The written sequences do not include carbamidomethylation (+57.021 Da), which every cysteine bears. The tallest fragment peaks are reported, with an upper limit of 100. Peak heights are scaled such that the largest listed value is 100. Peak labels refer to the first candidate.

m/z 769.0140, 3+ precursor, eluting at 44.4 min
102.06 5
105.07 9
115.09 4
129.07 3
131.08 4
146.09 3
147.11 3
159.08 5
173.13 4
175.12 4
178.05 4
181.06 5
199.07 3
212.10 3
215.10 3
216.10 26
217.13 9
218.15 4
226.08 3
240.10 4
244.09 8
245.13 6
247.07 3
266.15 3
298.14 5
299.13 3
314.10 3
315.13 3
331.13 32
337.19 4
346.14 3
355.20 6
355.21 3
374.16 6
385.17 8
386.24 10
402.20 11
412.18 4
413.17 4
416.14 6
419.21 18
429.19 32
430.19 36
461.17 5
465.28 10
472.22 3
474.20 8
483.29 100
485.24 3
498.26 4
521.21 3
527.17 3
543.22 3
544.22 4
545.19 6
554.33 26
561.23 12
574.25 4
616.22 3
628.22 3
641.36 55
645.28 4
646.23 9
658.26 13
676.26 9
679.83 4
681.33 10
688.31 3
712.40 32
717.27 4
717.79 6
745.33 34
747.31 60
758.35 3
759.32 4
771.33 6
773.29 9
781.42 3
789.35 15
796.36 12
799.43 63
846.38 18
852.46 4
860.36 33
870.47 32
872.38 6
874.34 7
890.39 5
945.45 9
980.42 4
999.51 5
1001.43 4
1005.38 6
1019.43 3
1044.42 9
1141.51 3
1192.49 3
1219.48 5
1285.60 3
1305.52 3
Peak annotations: 147.11 [y1 +K] | 218.15 [y2 +A] | 386.24 [y4 +PA] | 483.29 [y5 +P] | 554.33 [y6 +A] | 641.36 [y7 +S] | 712.40 [y8 +A] | 799.43 [y9 +S] | 870.47 [y10 +A] | 999.51 [y11 +E] | 1285.60 [y14 +GDN] | 758.35 [y16^2 +TE] | 216.10 [b2 +SQ] | 331.13 [b3 +D] | 430.19 [b4 +V] | 561.23 [b5 +M] | 676.26 [b6 +D] | 789.35 [b7 +L] | 890.39 [b8 +T] | 1019.43 [b9 +E] | 1305.52 [b12 +GDN] | 781.42 [y9-H2O] | 852.46 [y10-H2O] | 199.07 [b2-NH3] | 314.10 [b3-NH3] | 412.18 [b4-H2O] | 413.17 [b4-NH3] | 543.22 [b5-H2O] | 771.33 [b7-H2O] | 872.38 [b8-H2O] | 1001.43 [b9-H2O] | 402.20 [a4] | 131.08 [int. AS-CO] | 159.08 [int. AS] | 215.10 [int. DV] | 244.09 [int. QD] | 247.07 [int. MD] | 266.15 [int. APP] | 315.13 [int. NEA] | 337.19 [int. APPA] | 346.14 [int. DVM] | 416.14 [int. EGDN] | 461.17 [int. DVMD] | 474.20 [int. QDVM] | 102.06 [imm. E]
Sequence: SQDVMDLTEGDNEASASAPPAAK picked at isotope +1 (fairly high)
Modifications: none
Calculated mass: 2303.0223 Da
Backbone bonds with an ion: 18 of 22
Measured neutral mass: 2304.020 Da (M+1 peak)

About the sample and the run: Source species: Homo sapiens. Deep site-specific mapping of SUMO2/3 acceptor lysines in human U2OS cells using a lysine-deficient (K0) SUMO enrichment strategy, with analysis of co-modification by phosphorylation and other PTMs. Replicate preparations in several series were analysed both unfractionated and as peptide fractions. Sample details: strain: U2OS; material: cells; method: Q Exactive HF; fraction: F1. Peptides were generated by digestion with trypsin. Fragmented using HCD.